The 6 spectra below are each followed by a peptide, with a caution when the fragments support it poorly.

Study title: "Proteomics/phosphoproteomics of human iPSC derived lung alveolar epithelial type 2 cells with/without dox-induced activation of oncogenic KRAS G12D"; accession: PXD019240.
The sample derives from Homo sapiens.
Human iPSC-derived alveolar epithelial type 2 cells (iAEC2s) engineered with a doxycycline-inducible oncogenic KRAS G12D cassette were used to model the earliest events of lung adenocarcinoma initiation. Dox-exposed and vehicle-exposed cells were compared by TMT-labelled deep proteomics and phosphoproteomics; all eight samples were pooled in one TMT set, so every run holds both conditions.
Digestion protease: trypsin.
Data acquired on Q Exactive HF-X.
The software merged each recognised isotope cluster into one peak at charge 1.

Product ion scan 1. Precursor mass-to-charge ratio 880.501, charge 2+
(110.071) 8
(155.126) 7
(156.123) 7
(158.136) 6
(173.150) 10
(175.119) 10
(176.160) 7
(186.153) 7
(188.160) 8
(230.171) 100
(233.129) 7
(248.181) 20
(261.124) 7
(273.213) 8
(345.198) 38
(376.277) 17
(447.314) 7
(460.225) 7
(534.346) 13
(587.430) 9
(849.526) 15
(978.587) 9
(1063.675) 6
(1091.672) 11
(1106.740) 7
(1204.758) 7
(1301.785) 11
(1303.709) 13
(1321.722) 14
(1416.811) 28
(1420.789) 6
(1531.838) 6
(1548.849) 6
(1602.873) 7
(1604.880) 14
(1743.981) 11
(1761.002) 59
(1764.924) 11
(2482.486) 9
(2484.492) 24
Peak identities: y1+ = 175.119 | intact tag = 230.171 | b1+ = 345.198 | b2+ = 460.225
Top candidate: (+229.16)-N(+0.98)DEELNK(+229.16)LLGR, outside chance, 35%

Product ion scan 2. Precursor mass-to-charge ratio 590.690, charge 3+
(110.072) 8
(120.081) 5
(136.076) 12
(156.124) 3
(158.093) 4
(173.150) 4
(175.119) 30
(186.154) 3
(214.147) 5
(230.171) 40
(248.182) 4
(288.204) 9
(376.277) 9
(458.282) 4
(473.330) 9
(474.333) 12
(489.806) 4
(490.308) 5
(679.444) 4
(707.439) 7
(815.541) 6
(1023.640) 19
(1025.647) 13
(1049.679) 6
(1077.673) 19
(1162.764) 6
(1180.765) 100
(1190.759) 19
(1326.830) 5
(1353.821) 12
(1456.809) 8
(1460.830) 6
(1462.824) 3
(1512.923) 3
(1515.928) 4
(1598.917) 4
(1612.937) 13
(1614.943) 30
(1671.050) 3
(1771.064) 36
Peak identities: Y immonium = 136.076 | y1-NH3+ = 158.093 | y1+ = 175.119 | intact tag = 230.171 | b3++ = 489.806 | b2+ = 815.541 | a4+ = 1049.679 | b4+ = 1077.673 | a5+ = 1162.764 | b5+ = 1190.759 | b6+ = 1353.821
Top candidate: (+229.16)-K(+229.16)K(+100.02)YVIYIER, probable, 90%
Share of listed intensity explained: 32%

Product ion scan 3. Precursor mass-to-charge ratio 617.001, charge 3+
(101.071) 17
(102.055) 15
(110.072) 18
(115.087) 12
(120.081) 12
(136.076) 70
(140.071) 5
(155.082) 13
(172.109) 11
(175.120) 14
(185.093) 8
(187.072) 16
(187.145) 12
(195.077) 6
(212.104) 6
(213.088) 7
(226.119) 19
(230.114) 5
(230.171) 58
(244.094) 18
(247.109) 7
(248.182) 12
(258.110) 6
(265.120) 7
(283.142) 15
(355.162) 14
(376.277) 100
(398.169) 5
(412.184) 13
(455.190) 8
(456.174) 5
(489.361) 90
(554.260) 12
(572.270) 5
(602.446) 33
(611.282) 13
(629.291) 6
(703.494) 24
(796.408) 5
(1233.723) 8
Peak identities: a1+ = 101.071 | E immonium = 102.055 | Y immonium = 136.076 | int. GP = 155.082 | int. GE = 187.072 | b2-H2O+ = 212.104 | b2-NH3+ = 213.088 | int. PQ = 226.119 | b2+ = 230.114 | intact tag = 230.171 | int. GEG = 244.094 | int. YT-H2O = 247.109 | int. QE = 258.110 | int. YT = 265.120 | int. GPQ = 283.142 | int. PQE = 355.162 | y1+ = 376.277 | b4-H2O+ = 398.169 | int. GPQE = 412.184 | b5-H2O+ = 455.190 | b5-NH3+ = 456.174 | y2+ = 489.361 | b6-H2O+ = 554.260 | b6+ = 572.270 | y3+ = 602.446 | b7-H2O+ = 611.282 | b7+ = 629.291 | y4+ = 703.494
Top candidate: QTGEGVGPQEYTLLK(+229.16), secure, 99%
Share of listed intensity explained: 83%

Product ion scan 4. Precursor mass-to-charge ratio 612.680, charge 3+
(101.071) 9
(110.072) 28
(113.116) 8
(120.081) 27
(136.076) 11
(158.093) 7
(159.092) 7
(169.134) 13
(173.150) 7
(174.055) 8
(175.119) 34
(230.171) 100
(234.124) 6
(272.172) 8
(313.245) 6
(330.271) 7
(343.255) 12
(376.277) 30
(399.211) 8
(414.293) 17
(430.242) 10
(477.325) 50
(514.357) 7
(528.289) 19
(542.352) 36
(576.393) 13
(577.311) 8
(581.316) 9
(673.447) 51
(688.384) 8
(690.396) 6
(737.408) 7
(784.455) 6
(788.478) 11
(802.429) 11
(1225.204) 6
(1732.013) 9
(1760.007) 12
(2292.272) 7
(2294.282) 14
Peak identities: Q immonium = 101.071 | F immonium = 120.081 | intact tag = 230.171 | y1+ = 376.277 | y2+ = 477.325 | y3+ = 576.393 | y4+ = 673.447 | b4+ = 688.384 | y5+ = 788.478 | b5+ = 802.429
Top candidate: DSQK(+229.16)NFVDPVTK(+229.16), secure, 99%
Share of listed intensity explained: 47%

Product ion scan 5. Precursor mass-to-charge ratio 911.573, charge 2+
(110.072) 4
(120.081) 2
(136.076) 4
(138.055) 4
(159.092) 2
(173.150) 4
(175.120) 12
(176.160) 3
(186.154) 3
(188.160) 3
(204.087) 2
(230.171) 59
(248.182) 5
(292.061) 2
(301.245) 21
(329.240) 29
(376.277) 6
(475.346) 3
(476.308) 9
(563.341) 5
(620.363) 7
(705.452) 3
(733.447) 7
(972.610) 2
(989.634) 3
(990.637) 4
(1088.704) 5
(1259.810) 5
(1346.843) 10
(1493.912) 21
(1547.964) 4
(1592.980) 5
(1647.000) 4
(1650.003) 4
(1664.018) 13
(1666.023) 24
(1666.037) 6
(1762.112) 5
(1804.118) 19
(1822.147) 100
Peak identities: F immonium = 120.081 | y1+ = 175.120 | intact tag = 230.171 | a1+ = 301.245 | b1+ = 329.240 | b2+ = 476.308 | b3+ = 563.341 | b4+ = 620.363 | a5+ = 705.452 | b5+ = 733.447 | y7-NH3+ = 972.610 | y7+ = 989.634 | y7+ isotope = 990.637 | y8+ = 1088.704 | b11+ = 1547.964
Top candidate: (+229.16)-VFSGLVSTGLK(+229.16)VR selected as M+1, secure, 99%
Share of listed intensity explained: 40%

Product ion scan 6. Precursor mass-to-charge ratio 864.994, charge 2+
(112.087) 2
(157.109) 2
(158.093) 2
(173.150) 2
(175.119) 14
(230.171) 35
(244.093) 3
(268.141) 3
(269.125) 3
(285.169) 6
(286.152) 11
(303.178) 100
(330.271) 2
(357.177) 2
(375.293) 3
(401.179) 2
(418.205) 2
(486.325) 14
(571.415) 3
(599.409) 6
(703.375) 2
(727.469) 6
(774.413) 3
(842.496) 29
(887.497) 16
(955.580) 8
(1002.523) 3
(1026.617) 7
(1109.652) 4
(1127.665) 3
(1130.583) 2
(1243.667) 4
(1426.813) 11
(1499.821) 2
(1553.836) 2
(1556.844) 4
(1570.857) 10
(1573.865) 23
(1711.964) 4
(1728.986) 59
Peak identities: R-NH3 immonium = 112.087 | y1-H2O+ = 157.109 | y1-NH3+ = 158.093 | y1+ = 175.119 | intact tag = 230.171 | int. QD = 244.093 | y2-H2O+ = 285.169 | y2-NH3+ = 286.152 | y2+ = 303.178 | a1+ = 330.271 | int. LQD = 357.177 | y3-NH3+ = 401.179 | y3+ = 418.205 | b2+ = 486.325 | a3+ = 571.415 | b3+ = 599.409 | y6+ = 703.375 | b4+ = 727.469 | y7+ = 774.413 | b5+ = 842.496 | y8+ = 887.497 | b6+ = 955.580 | y9+ = 1002.523 | b7+ = 1026.617 | b8-H2O+ = 1109.652 | b8+ = 1127.665 | y10+ = 1130.583 | y11+ = 1243.667 | b11+ = 1426.813 | prec+ = 1728.986
Top candidate: K(+229.16)QLQDIATLADQR, favoured, 70%; (+229.16)-KQLQDIATLADQR, outside chance, 30%
These differ only in where the modification sits.